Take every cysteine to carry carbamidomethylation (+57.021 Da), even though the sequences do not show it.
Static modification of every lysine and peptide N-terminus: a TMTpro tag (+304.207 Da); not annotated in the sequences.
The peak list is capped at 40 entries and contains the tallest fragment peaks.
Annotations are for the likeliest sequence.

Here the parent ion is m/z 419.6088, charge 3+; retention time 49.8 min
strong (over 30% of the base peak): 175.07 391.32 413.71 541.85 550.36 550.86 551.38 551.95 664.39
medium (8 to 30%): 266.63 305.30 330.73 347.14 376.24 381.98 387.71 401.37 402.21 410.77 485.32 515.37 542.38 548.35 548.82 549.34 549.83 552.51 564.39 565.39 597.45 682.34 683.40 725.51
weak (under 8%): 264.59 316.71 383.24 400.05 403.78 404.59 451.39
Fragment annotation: {"y1 +R": 175.07, "y3 +LL": 401.37, "y5 +PV": 597.45, "y6 +Q": 725.51, "b1 +A": 376.24, "b2++ +R": 266.63, "b3++ +Q": 330.73, "b6++ +PVL": 485.32, "b7++ +L": 541.85, "y3-H2O": 383.24, "b2-NH3": 515.37, "precursor-H2O+++": 413.71, "y3 isotope": 402.21}
Rank 1: ARQPVLLR (prob. 0.98)
Mods: only the fixed ones; Molecular formula: C50[13C]7H102N16[15N]2O13; Monoisotopic mass: 1255.8049 Da; Error: -0.3 ppm; Explained intensity: 33%; Protein's organism: Streptomyces formicae; Stretches of unproven order: P4-V5

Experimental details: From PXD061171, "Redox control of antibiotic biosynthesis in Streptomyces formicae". Material from Streptomyces formicae was analysed. Recorded for this sample: material: whole-cell biomass; medium: SFM agar; time: 5 days growth. Proteolysis was carried out with trypsin. Fragmentation: CID; instrument: Orbitrap Eclipse. Fragments were measured at unit resolution, so match them within 0.5 m/z.